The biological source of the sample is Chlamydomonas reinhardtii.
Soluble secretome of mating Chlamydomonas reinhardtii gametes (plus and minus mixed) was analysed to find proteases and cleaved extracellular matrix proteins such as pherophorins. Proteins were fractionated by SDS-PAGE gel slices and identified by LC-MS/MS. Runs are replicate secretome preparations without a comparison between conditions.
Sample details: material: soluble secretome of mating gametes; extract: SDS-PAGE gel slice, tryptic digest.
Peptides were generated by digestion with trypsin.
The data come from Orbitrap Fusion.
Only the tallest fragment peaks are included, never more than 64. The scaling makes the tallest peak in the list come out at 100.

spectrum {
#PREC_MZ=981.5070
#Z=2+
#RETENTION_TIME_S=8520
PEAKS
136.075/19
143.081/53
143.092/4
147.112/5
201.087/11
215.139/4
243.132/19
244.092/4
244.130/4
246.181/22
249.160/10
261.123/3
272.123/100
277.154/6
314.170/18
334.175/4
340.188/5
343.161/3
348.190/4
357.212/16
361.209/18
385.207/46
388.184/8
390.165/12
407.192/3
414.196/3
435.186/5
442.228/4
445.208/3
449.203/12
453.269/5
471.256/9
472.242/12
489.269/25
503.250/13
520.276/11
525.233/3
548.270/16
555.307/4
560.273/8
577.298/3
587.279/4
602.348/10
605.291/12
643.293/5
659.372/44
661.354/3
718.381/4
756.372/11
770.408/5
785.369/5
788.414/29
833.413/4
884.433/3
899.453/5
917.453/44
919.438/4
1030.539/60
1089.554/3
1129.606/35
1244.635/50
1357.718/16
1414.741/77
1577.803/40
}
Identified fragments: 272.123 (b3), 1414.741 (y13), 1030.539 (y9), 143.081 (b2), 1244.635 (y11), 385.207 (b4), 917.453 (y8), 659.372 (y6), 1577.803 (y14), 1129.606 (y10), 788.414 (y7), 489.269 (y4), 246.181 (y2), 136.075 (Imm-Y), 243.132 (internal EL), 361.209 (y3), 314.170 (internal AEL), 357.212 (a4), 1357.718 (y12), 548.270 (b5), 472.242 (y4-NH3), 605.291 (b6), 449.203 (internal YGLD), 520.276 (a5), 201.087 (internal AE), 249.160 (internal LY-CO), 602.348 (y5), 471.256 (y4-H2O), 277.154 (internal LY), 147.112 (y1), 899.453 (y8-H2O), 770.408 (y7-H2O), 334.175 (internal LYG), 718.381 (b7), 215.139 (internal EL-CO), 244.092 (internal QD), 244.130 (a3), 587.279 (b6-H2O), 414.196 (internal GIQD), 577.298 (a6), 343.161 (internal QDV)
Best candidate: AAELYGLDVLEEGIQDVK (very high, 99%)
Modified residues: none
Calculated monoisotopic mass: 1960.9993 Da
Mass error: +0.1 ppm
Intensity explained: 88%
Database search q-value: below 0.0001
Source protein: Uncharacterized protein (CHLRE_06g261800v5, A0A2K3DMS7)
Taxon: Chlamydomonas reinhardtii
Residues the ladder does not order: none